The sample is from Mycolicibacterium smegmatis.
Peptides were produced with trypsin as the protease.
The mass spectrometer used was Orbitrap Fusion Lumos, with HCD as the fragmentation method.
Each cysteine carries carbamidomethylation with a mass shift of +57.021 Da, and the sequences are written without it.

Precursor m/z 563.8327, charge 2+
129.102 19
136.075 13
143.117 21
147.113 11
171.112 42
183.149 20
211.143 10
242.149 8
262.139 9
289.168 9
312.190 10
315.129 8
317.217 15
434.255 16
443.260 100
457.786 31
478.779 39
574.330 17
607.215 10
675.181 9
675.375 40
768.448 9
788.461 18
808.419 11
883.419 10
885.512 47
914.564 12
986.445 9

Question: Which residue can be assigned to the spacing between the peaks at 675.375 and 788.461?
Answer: Subtraction gives 113.086, which matches the residue mass of leucine or isoleucine (L/I) (113.084).

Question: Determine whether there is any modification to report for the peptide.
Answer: None.

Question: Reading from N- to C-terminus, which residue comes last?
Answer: That is arginine (R).

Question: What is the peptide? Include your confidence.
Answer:
  AVAPLTQALSR (high, 99%)

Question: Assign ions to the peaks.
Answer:
a2+	143.117
b2+	171.112
internal PL-CO	183.149
internal PL	211.143
b3+	242.149
internal PLT	312.190
y8-H2O++	434.255
y8++	443.260
y9++	478.779
y5+	574.330
y6+	675.375
y7+	788.461
y8+	885.512

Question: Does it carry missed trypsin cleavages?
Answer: It has none.